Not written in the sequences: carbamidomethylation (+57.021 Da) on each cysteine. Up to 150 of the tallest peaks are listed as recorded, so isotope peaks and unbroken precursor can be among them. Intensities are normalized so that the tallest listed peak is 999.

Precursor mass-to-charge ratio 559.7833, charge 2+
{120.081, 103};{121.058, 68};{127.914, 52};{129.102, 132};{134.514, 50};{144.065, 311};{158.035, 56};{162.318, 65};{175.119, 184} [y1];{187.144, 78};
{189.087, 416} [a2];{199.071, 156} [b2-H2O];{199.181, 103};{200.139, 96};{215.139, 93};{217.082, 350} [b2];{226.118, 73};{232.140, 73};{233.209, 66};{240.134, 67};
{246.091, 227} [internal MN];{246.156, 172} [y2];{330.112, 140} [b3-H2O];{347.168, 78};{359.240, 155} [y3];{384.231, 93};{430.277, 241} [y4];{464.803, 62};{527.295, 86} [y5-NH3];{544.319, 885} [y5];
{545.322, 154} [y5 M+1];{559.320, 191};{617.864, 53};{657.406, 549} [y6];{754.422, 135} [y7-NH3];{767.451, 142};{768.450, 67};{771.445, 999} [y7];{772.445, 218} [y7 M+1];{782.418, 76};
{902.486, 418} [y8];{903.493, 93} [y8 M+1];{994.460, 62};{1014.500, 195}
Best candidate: DTMNINALAR [near certain, 99%]
Modifications: none
Error: -2.6 ppm
Intensity explained: 69%
Neutral mass: 1117.552 Da
Order not fixed by the main ion series: D1-T2

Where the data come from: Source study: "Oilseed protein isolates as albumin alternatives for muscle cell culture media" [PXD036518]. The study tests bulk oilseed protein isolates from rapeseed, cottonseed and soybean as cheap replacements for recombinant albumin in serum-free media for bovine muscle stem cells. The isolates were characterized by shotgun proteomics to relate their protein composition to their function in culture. Sample details: organism: Glycine max; material: soybean protein isolate; extract: alkaline extraction, acid precipitation, soluble at pH 7.2, ultrafiltration 3 kDa. Enzymatic digestion was performed using trypsin. Recorded with HCD fragmentation (instrument: Orbitrap Exploris 480).